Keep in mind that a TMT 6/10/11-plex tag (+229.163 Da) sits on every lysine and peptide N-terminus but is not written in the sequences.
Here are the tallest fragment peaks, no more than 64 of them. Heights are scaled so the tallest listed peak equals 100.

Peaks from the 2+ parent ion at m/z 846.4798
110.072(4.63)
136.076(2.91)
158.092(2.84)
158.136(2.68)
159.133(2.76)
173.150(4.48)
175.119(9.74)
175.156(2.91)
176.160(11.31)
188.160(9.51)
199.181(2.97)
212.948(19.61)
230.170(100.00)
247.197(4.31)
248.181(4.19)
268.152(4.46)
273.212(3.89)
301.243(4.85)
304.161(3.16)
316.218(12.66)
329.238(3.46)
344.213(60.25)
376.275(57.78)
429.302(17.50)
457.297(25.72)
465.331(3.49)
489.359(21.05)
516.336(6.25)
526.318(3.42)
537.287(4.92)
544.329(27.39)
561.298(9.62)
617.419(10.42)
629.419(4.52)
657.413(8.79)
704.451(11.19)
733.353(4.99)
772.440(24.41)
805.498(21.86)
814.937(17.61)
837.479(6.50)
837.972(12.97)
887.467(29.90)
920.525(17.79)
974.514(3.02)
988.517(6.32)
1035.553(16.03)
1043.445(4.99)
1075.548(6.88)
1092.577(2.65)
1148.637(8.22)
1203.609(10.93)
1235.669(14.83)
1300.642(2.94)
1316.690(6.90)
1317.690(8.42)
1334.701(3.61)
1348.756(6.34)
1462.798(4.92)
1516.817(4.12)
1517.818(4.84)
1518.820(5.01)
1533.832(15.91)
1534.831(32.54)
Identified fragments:
mz,ion
376.28,y1 +K
489.36,y2 +I
617.42,y3 +Q
704.45,y4 +S
805.50,y5 +T
920.53,y6 +D
1035.55,y7 +D
1148.64,y8 +I
1235.67,y9 +S
1348.76,y10 +L
344.21,b1 +N
457.30,b2 +L
544.33,b3 +S
657.41,b4 +I
772.44,b5 +D
887.47,b6 +D
988.52,b7 +T
1075.55,b8 +S
1203.61,b9 +Q
1316.69,b10 +I
526.32,b3-H2O
316.22,a1
429.30,a2
516.34,a3
629.42,a4
837.48,precursor-H2O^2+
837.97,precursor-NH3^2+
230.17,tag ion
1317.69,b10 isotope
Top hit: NLSIDDTSQIK [very strong, 99%]
Modifications: only the fixed ones
Formula: C67[13C]8H128N16[15N]2O25
Precursor mass error: -3.3 ppm
Bond coverage: 10 of 10
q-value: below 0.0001
Protein match: Titin (TTN, A0A5F5PKC5)
Location: 12879-12889
Protein's organism: Equus caballus
Residues whose order the peaks leave open: none

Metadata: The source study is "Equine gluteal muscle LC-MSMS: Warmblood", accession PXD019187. Taxonomy: Equus caballus. Protease used: trypsin. The data come from Q Exactive HF.